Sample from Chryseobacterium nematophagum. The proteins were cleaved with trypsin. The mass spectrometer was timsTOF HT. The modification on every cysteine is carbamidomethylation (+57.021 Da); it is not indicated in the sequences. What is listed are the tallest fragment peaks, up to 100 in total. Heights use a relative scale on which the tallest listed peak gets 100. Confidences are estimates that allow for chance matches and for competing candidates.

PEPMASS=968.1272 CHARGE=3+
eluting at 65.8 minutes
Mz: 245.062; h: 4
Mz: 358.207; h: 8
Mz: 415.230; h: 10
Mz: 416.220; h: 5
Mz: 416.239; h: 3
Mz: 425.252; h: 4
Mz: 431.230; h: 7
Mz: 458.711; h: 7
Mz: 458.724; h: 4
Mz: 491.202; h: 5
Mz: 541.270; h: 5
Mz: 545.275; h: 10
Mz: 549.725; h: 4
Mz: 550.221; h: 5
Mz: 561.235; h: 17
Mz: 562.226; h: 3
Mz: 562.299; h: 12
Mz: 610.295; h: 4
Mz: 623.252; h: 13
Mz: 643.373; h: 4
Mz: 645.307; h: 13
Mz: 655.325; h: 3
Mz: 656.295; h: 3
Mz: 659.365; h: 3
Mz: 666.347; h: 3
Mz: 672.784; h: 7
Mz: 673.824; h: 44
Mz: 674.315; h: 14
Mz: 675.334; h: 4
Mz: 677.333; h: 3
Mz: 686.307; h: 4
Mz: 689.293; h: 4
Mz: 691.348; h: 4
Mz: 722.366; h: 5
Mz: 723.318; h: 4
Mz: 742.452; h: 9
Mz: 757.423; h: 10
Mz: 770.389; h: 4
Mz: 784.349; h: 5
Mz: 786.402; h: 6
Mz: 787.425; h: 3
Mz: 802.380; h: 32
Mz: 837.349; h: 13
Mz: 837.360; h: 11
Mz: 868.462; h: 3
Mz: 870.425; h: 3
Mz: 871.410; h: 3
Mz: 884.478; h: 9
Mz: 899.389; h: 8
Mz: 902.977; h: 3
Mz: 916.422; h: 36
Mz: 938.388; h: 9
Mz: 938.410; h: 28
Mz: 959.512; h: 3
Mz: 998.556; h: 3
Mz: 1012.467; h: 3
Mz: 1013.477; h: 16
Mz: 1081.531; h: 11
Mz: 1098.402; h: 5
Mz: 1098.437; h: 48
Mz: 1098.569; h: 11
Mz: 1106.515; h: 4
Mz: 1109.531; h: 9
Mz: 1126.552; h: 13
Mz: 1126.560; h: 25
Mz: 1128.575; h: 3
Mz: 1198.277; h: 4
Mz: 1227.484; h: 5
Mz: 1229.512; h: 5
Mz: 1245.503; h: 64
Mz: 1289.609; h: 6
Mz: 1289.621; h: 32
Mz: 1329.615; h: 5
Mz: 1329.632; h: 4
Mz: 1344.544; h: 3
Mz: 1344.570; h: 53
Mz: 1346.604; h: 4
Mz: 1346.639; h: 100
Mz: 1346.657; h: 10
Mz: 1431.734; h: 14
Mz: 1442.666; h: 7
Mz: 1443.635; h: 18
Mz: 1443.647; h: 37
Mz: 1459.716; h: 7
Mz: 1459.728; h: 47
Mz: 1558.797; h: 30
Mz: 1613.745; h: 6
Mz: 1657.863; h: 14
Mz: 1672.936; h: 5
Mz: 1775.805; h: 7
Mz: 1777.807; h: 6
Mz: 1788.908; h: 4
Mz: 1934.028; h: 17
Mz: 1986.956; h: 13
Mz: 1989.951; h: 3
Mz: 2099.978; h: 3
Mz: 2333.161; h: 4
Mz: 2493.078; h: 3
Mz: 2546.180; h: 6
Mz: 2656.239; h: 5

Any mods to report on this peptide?
Yes. The peptide carries the following: oxidation on M3.

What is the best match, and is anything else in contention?
1. VQM[+15.9949]DAIQNPLYGLVVFCTDCFGPNK | 0.99

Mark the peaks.
358.207 y3 +PNK | 415.230 y4 +G | 562.299 y5 +F | 837.360 y7 +DC | 938.410 y8 +T | 1098.437 y9 +C | 549.725 y9(2+) | 1245.503 y10 +F | 623.252 y10(2+) | 1344.570 y11 +V | 672.784 y11(2+) | 1443.635 y12 +V | 1613.745 y14 +GL | 1986.956 y17 +PLY | 561.235 b5 | 674.315 b6 +I | 802.380 b7 +Q | 916.422 b8 +N | 1013.477 b9 +P | 1126.560 b10 +L | 1289.621 b11 +Y | 1346.639 b12 +G | 1459.728 b13 +L | 1558.797 b14 +V | 1657.863 b15 +V | 545.275 y5-17 | 1227.484 y10-18 | 1106.515 y19-17(2+) | 899.389 b8-17 | 1109.531 b10-17 | 1329.615 b12-17 | 1098.569 a10 | 1431.734 a13 | 431.230 int PLYG

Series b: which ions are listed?
b5, b6, b7, b8, b9, b10, b11, b12, b13, b14 and b15.

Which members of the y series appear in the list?
y3, y4, y5, y7, y8, y9, y10, y11, y12, y14 and y17.

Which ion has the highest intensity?
Peak m/z 1346.639 -> b12: the first 12 residues (VQMDAIQNPLYG), charge 1+.